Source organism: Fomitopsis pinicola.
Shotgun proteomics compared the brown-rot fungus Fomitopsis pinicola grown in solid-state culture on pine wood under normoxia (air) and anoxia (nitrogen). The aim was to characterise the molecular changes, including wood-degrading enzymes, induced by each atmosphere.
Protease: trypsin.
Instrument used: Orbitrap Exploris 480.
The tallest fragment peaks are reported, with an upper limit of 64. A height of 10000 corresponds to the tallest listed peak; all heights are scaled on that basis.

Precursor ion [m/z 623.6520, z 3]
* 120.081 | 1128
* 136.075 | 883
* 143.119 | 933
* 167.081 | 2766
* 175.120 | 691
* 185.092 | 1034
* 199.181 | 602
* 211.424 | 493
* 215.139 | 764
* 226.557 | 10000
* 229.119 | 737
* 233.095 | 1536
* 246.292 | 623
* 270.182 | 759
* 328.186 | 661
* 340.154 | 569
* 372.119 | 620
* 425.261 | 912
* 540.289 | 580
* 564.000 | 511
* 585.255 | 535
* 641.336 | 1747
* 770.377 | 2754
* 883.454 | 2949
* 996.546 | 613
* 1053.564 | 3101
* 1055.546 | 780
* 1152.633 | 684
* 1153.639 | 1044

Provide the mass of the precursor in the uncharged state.
In daltons, 1867.934, from (m/z − 1.00728) × 3.

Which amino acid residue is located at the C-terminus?
That is arginine (R).

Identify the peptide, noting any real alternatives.
EMELDVVGLLETDLHR, probability 0.99

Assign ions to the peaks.
y1	175.12
a2	233.10
int. VGL	270.18
int. LDV	328.19
b3-H2O	372.12
y3	425.26
y4	540.29
y5	641.34
y6	770.38
y7	883.45
y8	996.55
y9	1053.56
y10	1152.63